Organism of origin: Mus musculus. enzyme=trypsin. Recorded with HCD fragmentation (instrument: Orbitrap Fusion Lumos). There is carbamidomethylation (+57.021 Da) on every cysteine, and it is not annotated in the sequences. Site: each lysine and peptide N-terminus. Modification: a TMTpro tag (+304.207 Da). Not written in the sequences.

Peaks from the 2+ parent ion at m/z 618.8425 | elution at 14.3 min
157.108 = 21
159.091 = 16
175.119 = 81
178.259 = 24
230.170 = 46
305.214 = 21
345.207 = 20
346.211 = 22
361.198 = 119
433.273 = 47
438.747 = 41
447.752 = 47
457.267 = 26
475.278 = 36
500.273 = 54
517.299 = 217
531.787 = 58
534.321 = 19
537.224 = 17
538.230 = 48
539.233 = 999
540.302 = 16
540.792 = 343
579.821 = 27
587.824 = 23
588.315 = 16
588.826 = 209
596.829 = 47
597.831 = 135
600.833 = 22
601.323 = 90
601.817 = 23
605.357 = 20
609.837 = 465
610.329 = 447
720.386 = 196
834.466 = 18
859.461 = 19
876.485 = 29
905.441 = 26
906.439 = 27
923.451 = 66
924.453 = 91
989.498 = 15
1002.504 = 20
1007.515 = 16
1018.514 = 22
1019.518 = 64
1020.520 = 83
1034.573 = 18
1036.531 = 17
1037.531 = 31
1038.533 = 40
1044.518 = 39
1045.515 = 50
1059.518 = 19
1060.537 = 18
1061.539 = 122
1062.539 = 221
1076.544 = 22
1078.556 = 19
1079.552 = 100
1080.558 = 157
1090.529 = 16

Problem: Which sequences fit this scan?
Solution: QTADRWR
Confidence in the match: confident, 99%

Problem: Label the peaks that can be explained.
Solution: p-H2O^2 609.837; p-NH3^2 610.329; y3 517.299; b4 720.386; y2 361.198; y1 175.119; b6^2 531.787; y3-NH3 500.273; b1 433.273; b5^2 438.747; b5 876.485; intact tag 305.214; y1-H2O 157.108; b3 605.357; b2 534.321; b5-NH3 859.461; immonium W 159.091

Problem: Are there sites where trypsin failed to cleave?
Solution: Yes: after R5 (1 in all).

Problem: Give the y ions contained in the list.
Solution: y1, y2 and y3.

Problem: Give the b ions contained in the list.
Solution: b1, b2, b3, b4, b5 and b6.

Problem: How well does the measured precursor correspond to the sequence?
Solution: The theoretical value, m/z 618.8421, yields a relative error of +0.7 ppm.